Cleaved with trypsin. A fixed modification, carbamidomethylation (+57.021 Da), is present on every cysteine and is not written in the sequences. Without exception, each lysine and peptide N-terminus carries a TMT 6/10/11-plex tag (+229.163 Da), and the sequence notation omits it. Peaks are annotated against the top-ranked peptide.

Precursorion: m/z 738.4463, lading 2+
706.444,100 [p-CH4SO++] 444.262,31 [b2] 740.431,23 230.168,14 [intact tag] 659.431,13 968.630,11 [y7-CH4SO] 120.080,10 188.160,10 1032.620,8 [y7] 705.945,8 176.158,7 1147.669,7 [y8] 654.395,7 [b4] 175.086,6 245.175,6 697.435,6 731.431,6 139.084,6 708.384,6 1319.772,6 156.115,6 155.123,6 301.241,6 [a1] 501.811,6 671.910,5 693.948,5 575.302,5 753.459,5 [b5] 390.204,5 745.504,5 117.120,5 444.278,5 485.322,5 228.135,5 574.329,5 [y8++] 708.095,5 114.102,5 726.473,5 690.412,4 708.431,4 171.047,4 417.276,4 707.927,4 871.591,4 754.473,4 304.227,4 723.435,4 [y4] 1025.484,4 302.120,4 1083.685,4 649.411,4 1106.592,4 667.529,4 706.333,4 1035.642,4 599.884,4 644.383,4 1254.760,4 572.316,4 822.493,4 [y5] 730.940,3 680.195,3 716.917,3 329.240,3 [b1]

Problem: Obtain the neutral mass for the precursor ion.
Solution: Mass (neutral) 1474.878 Da, computed as (m/z − 1.00728) × 2.

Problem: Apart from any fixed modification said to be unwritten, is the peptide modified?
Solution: Yes, the following: oxidation on M8.

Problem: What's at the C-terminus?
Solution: That is lysine (K).

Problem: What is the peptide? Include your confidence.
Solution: VDPLVSLM[+15.9949]K (prob. 0.95)

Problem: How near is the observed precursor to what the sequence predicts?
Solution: Since the calculated m/z is 738.4490, the error works out to -3.7 ppm.